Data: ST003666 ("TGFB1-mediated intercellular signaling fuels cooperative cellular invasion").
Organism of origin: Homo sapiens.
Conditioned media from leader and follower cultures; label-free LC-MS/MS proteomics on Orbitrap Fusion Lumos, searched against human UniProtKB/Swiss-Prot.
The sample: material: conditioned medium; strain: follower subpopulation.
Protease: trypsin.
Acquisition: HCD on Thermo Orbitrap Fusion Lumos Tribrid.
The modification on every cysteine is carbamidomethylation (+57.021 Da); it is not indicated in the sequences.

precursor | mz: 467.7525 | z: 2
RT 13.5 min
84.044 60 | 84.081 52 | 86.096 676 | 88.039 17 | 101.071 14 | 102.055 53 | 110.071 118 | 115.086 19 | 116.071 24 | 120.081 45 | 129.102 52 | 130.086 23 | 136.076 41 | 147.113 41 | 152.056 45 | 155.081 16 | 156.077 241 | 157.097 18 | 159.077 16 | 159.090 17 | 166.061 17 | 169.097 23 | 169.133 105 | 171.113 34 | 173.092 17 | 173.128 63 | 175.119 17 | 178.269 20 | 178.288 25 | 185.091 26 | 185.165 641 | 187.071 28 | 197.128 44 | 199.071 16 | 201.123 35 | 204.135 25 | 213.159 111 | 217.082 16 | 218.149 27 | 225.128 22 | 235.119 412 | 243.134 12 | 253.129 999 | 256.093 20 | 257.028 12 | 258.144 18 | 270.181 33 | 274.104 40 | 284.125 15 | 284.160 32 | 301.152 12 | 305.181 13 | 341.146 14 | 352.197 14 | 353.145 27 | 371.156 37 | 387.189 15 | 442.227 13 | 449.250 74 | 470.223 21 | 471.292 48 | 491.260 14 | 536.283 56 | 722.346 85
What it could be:
1) VLGESPVPH | 99%
Calculated mass: 933.4920 Da
Error: -1.6 ppm
Cleavages seen: 7 of 8
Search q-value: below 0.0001
Source protein: Isoform 6 of Agrin (AGRN, O00468-6)
Protein's organism: Homo sapiens
Neutral mass: 933.490 Da
Cleavage: one end was not made by the enzyme
Order taken from the database: V1-L2
Assignments: y1 = 156.08, y2 = 253.13, y3 = 352.20, y4 = 449.25, y4 2+ = 225.13, y5 = 536.28, y7 = 722.35, b2 = 213.16, b3 = 270.18, y2-H2O = 235.12, a2 = 185.17, SP-CO internal = 157.10, GE-CO internal = 159.08, PV-CO internal = 169.13, LG internal = 171.11, SP internal = 185.09, GE internal = 187.07, PV internal = 197.13, ES-H2O internal = 199.07, ES internal = 217.08, GES-H2O internal = 256.09, GES internal = 274.10, SPV internal = 284.16, GESP internal = 371.16, LGES internal = 387.19, imm(E-H2O) = 84.04, imm(L/I) = 86.10, imm(E) = 102.06, imm(H) = 110.07